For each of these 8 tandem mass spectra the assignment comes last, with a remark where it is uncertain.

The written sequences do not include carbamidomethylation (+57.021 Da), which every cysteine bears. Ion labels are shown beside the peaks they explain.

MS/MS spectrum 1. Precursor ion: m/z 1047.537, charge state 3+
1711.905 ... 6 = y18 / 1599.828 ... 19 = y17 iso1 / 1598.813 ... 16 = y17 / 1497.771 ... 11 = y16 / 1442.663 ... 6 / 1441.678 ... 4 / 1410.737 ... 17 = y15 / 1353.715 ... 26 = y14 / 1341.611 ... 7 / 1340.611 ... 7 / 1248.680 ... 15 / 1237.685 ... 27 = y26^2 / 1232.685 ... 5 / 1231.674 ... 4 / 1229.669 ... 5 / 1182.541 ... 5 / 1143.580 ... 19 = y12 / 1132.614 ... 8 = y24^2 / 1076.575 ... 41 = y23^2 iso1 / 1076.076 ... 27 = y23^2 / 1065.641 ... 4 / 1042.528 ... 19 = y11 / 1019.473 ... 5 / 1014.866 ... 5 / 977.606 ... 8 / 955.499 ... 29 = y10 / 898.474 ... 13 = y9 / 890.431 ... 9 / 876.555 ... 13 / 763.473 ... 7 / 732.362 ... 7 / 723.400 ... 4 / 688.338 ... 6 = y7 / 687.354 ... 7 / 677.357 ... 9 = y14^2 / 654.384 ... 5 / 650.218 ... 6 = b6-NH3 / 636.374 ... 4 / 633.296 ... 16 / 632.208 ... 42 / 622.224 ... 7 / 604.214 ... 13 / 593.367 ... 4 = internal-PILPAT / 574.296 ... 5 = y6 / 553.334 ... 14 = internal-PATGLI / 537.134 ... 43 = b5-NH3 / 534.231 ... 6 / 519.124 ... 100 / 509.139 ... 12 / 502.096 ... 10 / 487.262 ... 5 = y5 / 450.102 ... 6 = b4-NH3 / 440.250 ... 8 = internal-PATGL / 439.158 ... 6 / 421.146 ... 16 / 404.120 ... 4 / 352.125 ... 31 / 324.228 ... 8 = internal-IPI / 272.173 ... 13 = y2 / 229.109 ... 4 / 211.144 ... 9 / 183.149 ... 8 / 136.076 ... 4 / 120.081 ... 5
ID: QNS(+79.97)GSIPILPATGLITSGPITSGPLNSSGAPR
Probability correct: 85%
Could also be: QNSGS(+79.97)IPILPATGLITSGPITSGPLNSSGAPR [10%]
Same sequence; the site is what is uncertain.

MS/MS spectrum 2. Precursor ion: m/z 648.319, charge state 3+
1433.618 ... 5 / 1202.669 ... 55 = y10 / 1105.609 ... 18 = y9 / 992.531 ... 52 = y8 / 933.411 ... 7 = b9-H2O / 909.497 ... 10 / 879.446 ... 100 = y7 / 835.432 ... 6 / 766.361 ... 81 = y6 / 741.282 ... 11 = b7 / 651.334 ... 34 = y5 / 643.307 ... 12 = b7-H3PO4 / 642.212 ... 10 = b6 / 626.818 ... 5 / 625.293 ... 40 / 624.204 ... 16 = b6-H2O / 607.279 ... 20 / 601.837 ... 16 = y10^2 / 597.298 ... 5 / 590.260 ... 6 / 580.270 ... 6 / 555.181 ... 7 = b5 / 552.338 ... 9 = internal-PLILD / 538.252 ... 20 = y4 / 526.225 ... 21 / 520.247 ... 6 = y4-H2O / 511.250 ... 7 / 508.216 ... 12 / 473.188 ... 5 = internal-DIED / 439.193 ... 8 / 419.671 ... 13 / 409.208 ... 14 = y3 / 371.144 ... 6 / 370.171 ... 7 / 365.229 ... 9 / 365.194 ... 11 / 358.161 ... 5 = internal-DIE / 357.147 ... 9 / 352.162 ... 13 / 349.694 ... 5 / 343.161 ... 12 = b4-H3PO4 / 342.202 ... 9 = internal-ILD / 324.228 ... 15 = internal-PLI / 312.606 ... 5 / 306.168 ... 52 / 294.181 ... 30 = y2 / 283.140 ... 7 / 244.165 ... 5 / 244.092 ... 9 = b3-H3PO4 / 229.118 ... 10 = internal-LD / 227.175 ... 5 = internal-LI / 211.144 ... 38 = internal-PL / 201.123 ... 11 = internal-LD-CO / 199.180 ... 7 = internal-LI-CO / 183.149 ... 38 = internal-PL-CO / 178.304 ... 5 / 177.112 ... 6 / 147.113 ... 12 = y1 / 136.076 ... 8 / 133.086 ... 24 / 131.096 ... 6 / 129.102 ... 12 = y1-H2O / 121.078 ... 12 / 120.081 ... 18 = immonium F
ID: SS(+79.97)SVNSVPLILDIEDFK
Probability correct: 35%
Could also be: SSS(+79.97)VNSVPLILDIEDFK [35%]; S(+79.97)SSVNSVPLILDIEDFK [25%]
Same sequence; the site is what is uncertain.

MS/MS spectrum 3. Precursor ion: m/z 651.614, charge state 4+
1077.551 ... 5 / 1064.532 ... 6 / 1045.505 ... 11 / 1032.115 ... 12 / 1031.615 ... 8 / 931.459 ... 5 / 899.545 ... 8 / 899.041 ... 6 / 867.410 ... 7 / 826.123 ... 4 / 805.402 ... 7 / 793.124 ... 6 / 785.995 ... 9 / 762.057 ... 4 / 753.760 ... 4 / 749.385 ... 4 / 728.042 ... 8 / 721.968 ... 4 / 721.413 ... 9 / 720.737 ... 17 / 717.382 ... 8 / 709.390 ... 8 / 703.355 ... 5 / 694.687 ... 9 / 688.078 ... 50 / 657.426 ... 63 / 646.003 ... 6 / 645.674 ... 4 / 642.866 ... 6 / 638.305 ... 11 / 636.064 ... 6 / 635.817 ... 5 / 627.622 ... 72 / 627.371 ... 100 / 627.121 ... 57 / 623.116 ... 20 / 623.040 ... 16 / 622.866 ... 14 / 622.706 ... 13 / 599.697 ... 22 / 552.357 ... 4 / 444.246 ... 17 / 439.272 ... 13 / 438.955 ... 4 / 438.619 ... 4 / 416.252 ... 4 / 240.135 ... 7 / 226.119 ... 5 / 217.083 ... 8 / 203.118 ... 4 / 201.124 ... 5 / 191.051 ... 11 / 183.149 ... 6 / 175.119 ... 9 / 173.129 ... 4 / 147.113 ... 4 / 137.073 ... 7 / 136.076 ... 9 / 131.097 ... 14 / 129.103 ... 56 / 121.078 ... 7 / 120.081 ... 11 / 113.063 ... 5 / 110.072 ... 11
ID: unidentified

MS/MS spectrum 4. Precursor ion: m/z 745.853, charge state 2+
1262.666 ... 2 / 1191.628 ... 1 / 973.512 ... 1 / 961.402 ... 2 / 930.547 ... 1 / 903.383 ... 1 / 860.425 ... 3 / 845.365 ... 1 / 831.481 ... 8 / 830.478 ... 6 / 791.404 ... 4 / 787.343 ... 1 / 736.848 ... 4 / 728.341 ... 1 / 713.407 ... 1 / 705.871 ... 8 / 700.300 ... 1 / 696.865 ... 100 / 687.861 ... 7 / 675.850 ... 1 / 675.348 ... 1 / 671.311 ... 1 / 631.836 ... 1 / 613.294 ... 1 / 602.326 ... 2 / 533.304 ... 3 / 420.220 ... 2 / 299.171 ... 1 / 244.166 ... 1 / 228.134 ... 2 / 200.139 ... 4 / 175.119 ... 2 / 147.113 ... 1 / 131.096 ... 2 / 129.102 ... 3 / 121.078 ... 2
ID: not identified

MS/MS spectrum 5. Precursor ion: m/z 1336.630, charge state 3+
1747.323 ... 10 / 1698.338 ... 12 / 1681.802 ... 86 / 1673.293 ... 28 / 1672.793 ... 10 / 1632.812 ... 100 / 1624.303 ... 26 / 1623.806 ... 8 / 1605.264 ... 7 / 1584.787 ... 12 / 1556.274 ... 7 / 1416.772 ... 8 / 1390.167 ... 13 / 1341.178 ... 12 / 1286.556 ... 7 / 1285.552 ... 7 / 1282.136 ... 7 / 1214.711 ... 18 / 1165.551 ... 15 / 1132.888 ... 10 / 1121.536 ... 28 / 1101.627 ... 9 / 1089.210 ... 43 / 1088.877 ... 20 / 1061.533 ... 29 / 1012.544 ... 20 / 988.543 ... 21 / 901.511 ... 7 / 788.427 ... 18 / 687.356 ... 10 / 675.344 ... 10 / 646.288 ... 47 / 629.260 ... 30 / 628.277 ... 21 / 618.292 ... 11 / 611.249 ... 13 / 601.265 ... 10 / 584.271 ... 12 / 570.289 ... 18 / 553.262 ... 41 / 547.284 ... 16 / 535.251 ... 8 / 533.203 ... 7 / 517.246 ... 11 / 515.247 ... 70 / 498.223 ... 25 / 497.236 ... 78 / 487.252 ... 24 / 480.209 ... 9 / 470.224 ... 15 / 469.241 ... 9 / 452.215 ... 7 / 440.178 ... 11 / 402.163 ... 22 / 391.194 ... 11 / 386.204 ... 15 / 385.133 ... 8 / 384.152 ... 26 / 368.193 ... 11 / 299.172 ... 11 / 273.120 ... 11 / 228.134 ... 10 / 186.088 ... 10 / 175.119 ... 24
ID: unassigned

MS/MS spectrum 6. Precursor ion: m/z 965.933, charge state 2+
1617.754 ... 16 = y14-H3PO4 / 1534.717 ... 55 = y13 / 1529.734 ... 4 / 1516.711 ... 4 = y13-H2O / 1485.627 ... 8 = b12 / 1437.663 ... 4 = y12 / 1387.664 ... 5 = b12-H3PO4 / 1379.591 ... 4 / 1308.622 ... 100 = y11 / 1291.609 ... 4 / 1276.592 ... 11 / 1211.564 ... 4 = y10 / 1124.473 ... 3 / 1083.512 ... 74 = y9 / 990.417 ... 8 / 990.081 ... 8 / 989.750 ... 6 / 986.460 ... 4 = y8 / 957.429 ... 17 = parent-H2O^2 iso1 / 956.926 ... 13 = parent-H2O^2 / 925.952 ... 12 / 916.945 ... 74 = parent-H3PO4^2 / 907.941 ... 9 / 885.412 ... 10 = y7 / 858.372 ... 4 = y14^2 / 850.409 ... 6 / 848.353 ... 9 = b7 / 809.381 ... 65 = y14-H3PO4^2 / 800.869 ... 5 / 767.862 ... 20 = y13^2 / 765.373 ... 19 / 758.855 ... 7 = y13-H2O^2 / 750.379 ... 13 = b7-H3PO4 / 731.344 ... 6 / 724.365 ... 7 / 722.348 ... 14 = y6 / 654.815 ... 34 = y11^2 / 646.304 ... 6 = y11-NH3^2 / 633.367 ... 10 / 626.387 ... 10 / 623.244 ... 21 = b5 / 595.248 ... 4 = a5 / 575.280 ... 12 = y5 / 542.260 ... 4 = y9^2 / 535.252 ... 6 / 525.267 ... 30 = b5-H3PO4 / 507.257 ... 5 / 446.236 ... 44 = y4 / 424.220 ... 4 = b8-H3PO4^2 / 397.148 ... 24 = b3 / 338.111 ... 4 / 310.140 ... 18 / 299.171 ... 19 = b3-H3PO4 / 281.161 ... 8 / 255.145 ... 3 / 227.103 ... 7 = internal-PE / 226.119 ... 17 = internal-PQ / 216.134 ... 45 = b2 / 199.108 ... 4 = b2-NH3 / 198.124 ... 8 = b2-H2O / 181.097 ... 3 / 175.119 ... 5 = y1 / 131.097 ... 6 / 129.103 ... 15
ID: SKT(+79.97)PEPQPTYFEPSSR
Probability correct: 99%
Could also be: none close

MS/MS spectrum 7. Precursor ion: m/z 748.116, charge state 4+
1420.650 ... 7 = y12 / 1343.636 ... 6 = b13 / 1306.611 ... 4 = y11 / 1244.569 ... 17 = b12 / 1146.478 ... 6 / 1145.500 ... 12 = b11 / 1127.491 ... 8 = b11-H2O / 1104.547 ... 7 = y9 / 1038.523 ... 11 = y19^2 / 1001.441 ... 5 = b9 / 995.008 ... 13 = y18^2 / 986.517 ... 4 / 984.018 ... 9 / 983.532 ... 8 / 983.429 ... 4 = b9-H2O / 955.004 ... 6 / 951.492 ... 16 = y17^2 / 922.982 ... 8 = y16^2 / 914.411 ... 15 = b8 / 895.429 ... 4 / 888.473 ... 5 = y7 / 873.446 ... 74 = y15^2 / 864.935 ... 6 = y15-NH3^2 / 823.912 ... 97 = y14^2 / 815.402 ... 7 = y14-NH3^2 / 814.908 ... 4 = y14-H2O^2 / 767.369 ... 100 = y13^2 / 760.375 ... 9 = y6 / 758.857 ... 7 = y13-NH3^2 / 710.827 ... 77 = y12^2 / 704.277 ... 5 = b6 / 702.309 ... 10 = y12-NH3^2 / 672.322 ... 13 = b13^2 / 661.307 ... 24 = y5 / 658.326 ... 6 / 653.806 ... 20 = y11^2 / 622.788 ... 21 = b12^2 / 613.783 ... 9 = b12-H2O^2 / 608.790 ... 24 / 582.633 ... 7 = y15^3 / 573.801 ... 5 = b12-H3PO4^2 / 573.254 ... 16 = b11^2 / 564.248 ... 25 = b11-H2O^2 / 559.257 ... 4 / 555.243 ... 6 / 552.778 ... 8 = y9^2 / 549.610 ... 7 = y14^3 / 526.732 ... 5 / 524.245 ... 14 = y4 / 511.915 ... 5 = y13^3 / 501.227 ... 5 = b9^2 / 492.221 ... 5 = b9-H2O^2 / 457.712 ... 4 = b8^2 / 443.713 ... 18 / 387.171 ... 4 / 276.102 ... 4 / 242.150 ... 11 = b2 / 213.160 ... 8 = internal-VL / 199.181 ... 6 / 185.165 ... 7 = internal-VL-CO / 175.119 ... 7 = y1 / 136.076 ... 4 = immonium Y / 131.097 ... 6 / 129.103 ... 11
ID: LQTHS(+79.97)GPLSSGVVLINSDSEKVHGYER
Probability correct: 60%
Could also be: LQT(+79.97)HSGPLSSGVVLINSDSEKVHGYER [35%]
Same sequence; the site is what is uncertain.

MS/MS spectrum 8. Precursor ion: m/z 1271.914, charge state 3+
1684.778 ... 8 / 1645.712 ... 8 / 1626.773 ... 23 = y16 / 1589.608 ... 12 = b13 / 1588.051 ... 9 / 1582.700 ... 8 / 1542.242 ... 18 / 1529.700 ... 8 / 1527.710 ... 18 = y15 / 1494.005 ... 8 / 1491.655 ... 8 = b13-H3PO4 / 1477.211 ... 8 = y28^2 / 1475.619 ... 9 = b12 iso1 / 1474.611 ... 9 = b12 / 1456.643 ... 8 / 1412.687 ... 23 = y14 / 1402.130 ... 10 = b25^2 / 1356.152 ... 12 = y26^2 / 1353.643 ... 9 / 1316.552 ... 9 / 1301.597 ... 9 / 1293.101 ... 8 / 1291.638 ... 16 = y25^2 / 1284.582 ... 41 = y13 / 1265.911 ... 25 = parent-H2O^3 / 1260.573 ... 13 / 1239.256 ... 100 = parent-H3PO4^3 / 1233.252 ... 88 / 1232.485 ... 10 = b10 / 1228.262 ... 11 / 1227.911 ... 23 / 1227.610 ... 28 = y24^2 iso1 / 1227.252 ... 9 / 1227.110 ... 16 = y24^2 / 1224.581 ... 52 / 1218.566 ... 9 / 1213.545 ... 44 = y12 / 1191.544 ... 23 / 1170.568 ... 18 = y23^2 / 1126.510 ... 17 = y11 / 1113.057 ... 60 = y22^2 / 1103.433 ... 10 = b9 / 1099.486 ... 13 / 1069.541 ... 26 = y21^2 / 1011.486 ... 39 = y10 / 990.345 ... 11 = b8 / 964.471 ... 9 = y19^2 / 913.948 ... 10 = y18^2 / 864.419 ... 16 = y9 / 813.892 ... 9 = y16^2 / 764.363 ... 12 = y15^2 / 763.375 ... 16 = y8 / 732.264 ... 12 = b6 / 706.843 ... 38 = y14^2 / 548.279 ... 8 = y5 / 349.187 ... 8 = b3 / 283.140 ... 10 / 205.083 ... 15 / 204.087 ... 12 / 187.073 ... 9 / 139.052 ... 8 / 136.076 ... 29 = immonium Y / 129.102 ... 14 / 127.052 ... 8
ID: KGYTS(+79.97)DEELEELDSPLTSIVDKASDFTGSATSNAR
Probability correct: 50%
Could also be: KGYT(+79.97)SDEELEELDSPLTSIVDKASDFTGSATSNAR [40%]; KGY(+79.97)TSDEELEELDSPLTSIVDKASDFTGSATSNAR [5%]
Same sequence; the site is what is uncertain.

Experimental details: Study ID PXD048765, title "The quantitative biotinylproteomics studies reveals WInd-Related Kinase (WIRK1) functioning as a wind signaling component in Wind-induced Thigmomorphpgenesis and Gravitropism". Source species: Arabidopsis thaliana. Arabidopsis transgenic plants expressing TurboID alone or fused to MKK1 or MKK2 were grown with biotin and estradiol, given a short wind treatment, and analysed by proximity-labeling biotinylproteomics with 15N/14N metabolic labeling. The aim was to find proteins near MKK1 and MKK2 in wind force signaling. Acquisition was done on Orbitrap Fusion Lumos.